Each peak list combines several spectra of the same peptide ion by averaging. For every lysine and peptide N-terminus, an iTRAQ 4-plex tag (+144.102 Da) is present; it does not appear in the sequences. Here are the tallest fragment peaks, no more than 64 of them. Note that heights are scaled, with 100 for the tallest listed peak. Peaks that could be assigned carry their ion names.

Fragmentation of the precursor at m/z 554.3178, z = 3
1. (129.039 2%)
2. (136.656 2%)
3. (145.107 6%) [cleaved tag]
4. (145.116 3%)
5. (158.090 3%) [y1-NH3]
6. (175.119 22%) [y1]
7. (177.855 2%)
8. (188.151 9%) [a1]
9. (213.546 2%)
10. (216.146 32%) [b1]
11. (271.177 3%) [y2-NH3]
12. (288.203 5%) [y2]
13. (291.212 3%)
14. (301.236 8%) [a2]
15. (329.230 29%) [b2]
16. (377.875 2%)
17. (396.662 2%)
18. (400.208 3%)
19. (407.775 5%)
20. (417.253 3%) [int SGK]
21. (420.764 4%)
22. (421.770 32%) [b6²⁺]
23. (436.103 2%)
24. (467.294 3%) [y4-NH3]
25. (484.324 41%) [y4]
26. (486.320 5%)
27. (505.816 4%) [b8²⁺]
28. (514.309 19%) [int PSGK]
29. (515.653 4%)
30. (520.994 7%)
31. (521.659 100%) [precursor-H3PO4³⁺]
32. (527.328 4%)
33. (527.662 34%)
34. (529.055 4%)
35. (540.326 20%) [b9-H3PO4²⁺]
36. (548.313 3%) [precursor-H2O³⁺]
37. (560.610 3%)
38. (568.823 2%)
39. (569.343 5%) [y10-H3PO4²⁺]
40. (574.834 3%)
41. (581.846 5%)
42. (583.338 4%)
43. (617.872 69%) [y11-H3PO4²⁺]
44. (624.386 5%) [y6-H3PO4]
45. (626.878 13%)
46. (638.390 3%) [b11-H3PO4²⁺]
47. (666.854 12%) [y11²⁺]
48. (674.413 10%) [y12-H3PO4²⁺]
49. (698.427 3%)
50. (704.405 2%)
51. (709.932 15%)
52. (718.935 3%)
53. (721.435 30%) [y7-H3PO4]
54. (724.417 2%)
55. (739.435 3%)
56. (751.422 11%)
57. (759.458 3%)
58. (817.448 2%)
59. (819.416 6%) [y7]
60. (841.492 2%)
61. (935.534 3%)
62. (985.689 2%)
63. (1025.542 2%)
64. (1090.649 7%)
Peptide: AIPSGKPAS[+79.9663]PVLR (0.99)
Modifications: phosphorylation on S9
Molecular formula: C66[13C]6H126N19[15N]2O21P
Stretches of unproven order: P3-K6, P7-A8, P10-V11

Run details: Sample origin: Mus musculus. The method of fragmentation was HCD.